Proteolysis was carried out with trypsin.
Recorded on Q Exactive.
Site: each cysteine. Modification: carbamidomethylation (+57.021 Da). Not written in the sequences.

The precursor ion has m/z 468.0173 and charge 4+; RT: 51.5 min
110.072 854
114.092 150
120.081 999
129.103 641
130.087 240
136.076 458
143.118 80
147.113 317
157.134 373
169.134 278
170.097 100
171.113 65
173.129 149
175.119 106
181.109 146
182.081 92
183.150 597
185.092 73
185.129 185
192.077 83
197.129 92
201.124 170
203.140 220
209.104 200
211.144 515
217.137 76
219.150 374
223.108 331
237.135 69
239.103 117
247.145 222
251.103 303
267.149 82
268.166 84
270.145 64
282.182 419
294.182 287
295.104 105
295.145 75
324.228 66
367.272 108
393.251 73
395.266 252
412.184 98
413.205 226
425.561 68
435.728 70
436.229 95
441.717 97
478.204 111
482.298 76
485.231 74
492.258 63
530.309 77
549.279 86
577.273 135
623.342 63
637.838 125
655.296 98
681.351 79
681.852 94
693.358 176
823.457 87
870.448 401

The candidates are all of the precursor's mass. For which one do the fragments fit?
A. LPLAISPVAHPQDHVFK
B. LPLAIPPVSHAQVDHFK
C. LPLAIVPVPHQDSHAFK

Which one? A, LPLAISPVAHPQDHVFK.

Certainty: 99%
Peaks accounted for:
| m/z | ion |
|---|---|
| 147.113 | y1 |
| 294.182 | y2 |
| 393.251 | y3 |
| 197.129 | y3++ |
| 530.309 | y4 |
| 870.448 | y7 |
| 435.728 | y7++ |
| 637.838 | y11++ |
| 425.561 | y11+++ |
| 681.351 | y12++ |
| 211.144 | b2 |
| 324.228 | b3 |
| 395.266 | b4 |
| 129.103 | y1-H2O |
| 130.087 | y1-NH3 |
| 183.150 | a2 |
| 367.272 | a4 |
| 143.118 | internal-VA-CO |
| 157.134 | internal-LA-CO |
| 171.113 | internal-VA |
| 173.129 | internal-IS-CO |
| 181.109 | internal-AH-CO |
| 185.092 | internal-SP |
| 185.129 | internal-LA |
| 201.124 | internal-IS |
| 209.104 | internal-AH |
| 219.150 | internal-VF-CO |
| 237.135 | internal-HV |
| 247.145 | internal-VF |
| 268.166 | internal-PVA |
| 282.182 | internal-PLA |
| 478.204 | internal-HPQD |
| 482.298 | internal-PLAIS |
| 577.273 | internal-PQDHV |
| 110.072 | H immonium |
| 120.081 | F immonium |
| 681.852 | y12++ isotope |